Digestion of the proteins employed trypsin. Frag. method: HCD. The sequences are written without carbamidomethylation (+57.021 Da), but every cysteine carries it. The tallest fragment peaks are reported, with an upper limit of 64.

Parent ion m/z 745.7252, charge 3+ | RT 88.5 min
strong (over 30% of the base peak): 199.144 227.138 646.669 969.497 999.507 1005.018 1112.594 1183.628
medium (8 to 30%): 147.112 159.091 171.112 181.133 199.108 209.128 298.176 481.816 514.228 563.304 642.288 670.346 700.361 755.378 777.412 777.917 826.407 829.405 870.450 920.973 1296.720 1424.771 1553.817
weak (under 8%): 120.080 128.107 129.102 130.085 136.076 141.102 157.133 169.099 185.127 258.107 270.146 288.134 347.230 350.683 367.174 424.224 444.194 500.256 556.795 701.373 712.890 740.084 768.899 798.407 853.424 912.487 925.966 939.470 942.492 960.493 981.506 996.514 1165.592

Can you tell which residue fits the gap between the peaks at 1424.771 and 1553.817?
They sit 129.046 apart, and that matches glutamate (E) (residue mass 129.043).

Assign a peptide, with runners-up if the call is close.
1. [+42.0106]-ALAPTWEQLALGLEHSETVK	99%

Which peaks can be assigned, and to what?
129.102 y(1)-H2O+ | 130.085 y(1)-NH3+ | 141.102 internal AP-CO | 147.112 y(1)+ | 157.133 internal LA-CO | 159.091 immonium W | 169.099 internal AP | 171.112 internal LG | 185.127 internal LA | 199.108 internal PT | 199.144 a(2)+ | 209.128 b(2)-H2O+ | 227.138 b(2)+ | 258.107 internal EQ | 270.146 internal APT | 288.134 internal TW | 298.176 b(3)+ | 347.230 y(3)+ | 350.683 y(6)++ | 500.256 y(9)++ | 514.228 internal PTWE | 556.795 y(10)++ | 563.304 y(5)+ | 642.288 internal PTWEQ | 646.669 y(17)+++ | 670.346 y(18)+++ | 700.361 y(6)+ | 712.890 y(13)++ | 768.899 y(14)-NH3++ | 777.412 y(14)++ | 777.917 y(14)++ iso1 | 829.405 y(7)+ | 870.450 y(15)++ | 920.973 y(16)++ | 942.492 y(8)+ | 960.493 y(17)-H2O++ | 969.497 y(17)++ | 981.506 y(9)-H2O+ | 996.514 y(18)-NH3++ | 999.507 y(9)+ | 1005.018 y(18)++ | 1112.594 y(10)+ | 1183.628 y(11)+ | 1296.720 y(12)+ | 1424.771 y(13)+ | 1553.817 y(14)+